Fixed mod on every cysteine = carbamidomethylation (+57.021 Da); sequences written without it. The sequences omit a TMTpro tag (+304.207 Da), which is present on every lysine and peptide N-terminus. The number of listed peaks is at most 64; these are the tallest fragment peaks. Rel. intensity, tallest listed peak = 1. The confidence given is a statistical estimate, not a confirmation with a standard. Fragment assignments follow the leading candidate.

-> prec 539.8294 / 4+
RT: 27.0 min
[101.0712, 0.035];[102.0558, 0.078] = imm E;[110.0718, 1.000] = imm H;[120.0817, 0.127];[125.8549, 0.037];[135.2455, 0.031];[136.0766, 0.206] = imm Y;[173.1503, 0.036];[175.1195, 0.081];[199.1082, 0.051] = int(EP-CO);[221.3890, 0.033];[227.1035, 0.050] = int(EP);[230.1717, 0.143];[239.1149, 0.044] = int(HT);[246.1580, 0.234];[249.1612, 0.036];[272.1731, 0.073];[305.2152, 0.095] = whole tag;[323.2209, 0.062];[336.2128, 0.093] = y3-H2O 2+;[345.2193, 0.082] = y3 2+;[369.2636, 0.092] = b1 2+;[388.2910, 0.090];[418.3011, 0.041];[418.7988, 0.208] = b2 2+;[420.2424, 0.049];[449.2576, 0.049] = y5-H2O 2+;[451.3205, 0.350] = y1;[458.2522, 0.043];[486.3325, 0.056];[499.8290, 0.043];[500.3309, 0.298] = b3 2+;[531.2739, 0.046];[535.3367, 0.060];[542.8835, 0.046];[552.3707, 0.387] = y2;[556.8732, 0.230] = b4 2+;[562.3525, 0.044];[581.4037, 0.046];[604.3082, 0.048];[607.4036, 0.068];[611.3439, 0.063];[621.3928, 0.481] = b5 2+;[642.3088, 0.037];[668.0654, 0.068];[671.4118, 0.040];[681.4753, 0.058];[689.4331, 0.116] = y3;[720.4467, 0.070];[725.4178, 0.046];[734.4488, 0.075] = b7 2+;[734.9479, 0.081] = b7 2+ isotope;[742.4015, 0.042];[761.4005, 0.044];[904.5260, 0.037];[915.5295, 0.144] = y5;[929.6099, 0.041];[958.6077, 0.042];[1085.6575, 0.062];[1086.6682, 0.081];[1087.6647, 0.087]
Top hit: KVYLEPEHTK [secure, 99%]
Molecular formula: C81[13C]21H165N17[15N]6O26 | Intensity explained: 63% | Backbone bonds with an ion: 8 of 9 | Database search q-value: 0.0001 | Protein match: MOB kinase activator 2 (Mob2, Q8VI63) | Protein's organism: Mus musculus | Observed mass: 2155.288 Da

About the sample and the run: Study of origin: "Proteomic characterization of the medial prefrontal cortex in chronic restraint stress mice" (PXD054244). The sample is from Mus musculus. Enzyme used for proteolysis: trypsin. Instrument of acquisition: Orbitrap Fusion Lumos.